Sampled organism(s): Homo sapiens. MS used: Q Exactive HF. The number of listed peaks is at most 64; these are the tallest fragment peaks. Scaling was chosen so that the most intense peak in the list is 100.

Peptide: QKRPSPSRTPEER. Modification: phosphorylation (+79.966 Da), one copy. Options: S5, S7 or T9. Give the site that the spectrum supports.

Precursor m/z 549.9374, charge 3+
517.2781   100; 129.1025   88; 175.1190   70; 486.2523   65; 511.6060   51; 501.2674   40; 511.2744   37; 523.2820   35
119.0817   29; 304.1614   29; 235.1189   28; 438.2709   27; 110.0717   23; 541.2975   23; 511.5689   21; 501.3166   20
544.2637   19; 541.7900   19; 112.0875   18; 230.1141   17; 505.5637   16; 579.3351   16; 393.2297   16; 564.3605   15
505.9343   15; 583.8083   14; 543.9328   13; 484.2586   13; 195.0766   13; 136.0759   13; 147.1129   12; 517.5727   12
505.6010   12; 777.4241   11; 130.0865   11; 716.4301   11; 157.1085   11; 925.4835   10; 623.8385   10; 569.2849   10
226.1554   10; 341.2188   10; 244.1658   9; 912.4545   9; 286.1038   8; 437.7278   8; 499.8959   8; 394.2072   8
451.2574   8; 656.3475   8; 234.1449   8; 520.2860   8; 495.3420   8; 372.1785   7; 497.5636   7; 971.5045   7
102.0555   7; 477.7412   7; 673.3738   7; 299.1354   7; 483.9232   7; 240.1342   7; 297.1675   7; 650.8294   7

Supporting ion data: y7²⁺ at 437.7278, y8²⁺ at 486.2523 and y8 at 971.5045. Fit: S5, not S7. The ions y6²⁺ at 394.2072, y7²⁺ at 437.7278 and y8²⁺ at 486.2523 fit S5 and not T9. The modification is located at S5, i.e. QKRPS(+79.97)PSRTPEER.

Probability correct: 99%
Assigned peaks:
102.0555: imm(E)
112.0875: imm(R-NH3)
157.1085: y1-H2O
175.1190: y1
240.1342: b2-NH3
304.1614: y2
394.2072: y6²⁺
437.7278: y7²⁺
477.7412: y8-NH3²⁺
484.2586: int RTPE
486.2523: y8²⁺
517.2781: p-H3PO4³⁺
543.9328: p-H2O³⁺
544.2637: p-NH3³⁺
569.2849: y10-H3PO4²⁺
579.3351: b5-H3PO4
623.8385: b11-H3PO4²⁺
971.5045: y8